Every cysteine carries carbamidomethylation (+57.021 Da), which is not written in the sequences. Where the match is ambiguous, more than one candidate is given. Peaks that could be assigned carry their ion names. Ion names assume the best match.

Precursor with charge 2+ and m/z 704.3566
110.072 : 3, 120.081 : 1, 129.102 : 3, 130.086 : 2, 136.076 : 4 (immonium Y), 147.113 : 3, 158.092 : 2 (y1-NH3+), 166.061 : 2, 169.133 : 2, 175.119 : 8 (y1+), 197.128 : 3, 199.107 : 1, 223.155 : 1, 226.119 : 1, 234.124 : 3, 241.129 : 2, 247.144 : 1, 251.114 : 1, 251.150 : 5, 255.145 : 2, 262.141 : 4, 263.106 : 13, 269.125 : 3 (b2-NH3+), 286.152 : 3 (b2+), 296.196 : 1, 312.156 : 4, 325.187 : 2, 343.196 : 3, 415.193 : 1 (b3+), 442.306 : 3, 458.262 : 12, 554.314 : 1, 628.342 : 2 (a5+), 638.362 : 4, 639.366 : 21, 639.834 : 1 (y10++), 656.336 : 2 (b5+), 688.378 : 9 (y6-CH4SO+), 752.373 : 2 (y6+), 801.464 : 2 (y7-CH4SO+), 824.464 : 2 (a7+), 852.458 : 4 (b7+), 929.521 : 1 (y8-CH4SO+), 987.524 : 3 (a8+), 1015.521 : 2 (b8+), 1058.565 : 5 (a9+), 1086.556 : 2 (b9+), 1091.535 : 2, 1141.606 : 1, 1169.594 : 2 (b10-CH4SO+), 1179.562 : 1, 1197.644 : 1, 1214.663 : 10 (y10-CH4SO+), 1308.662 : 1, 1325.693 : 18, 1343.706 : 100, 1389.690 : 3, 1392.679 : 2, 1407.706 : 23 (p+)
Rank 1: EREQLPVYAM[+15.9949]R [fairly confident, 90%]
Monoisotopic mass: 1406.6976 Da; Error: +0.7 ppm; Matched intensity: 28%; Neutral mass: 1406.699 Da; Stretches of unproven order: Q4-L5, P6-V7

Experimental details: Organisms in this study: Spodoptera frugiperda and Trichoplusia ni. Sample details: strain: Sf21; material: cells; extract: tryptic peptides, high pH reversed-phase prefractionated; method: MaxQuant Andromeda peak list, HCD FTMS. The protein sample was treated with trypsin for digestion. Fragment m/z values are singly charged equivalents where a charge could be assigned, and as recorded otherwise.